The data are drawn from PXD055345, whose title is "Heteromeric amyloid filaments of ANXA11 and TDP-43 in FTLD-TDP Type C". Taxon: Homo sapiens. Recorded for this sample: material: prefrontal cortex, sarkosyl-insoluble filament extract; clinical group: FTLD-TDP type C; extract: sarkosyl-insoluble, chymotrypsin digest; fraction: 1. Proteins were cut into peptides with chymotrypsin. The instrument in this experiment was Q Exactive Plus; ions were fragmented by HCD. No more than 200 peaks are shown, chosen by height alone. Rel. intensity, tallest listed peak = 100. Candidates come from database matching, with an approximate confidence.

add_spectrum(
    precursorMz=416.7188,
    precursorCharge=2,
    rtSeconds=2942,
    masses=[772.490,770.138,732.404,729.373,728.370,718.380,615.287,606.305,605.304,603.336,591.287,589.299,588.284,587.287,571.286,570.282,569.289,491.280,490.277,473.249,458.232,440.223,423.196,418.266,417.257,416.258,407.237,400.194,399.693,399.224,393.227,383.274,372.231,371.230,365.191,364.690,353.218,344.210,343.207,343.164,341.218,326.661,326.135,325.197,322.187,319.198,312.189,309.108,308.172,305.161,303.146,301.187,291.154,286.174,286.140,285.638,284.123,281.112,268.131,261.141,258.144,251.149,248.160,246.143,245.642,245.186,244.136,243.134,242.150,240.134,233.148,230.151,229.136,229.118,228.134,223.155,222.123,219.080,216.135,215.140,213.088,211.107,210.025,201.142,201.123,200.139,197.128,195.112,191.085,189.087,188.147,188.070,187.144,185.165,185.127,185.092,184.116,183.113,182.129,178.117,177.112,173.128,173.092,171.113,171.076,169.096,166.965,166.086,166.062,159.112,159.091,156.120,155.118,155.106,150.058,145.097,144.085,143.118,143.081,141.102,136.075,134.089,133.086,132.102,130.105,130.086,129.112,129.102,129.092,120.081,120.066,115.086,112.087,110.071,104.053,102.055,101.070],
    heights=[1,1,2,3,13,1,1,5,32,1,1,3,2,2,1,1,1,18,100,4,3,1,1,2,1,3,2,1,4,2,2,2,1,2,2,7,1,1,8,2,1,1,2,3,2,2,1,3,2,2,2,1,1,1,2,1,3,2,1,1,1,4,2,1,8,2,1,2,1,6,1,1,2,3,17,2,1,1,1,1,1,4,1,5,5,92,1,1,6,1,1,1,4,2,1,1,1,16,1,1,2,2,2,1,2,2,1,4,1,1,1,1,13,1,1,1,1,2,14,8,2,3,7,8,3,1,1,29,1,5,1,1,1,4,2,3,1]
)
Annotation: 166.086 (y1+) | 322.187 (y2+) | 393.227 (y3+) | 490.277 (y4+) | 245.642 (y4++) | 605.304 (y5+) | 228.134 (b2+) | 343.164 (b3+) | 305.161 (y2-NH3+) | 473.249 (y4-NH3+) | 211.107 (b2-NH3+) | 326.135 (b3-NH3+) | 200.139 (a2+) | 141.102 (internal PA-CO) | 169.096 (internal PA) | 185.092 (internal DP-CO) | 201.123 (internal ID-CO) | 213.088 (internal DP) | 229.118 (internal ID) | 284.123 (internal DPA) | 325.197 (internal PAR) | 440.223 (internal DPAR) | 112.087 (immonium R-NH3) | 120.081 (immonium F) | 129.112 (immonium R) | 201.142 (a2+ isotope) | 229.136 (b2+ isotope) | 246.143 (y4++ isotope) | 491.280 (y4+ isotope) | 606.305 (y5+ isotope)
Proposed sequence: NIDPARF
Reliability: 99%
Modified residues: none
Molecular formula: C37H57N11O11
Monoisotopic mass: 831.4239 Da
Error: -1.0 ppm
Explained intensity: 55%
Backbone bonds with an ion: 5 of 6
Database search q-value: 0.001
Protein match: Serine--tRNA ligase, mitochondrial (SARS2, Q9NP81)
Protein's organism: Homo sapiens
Observed mass: 831.423 Da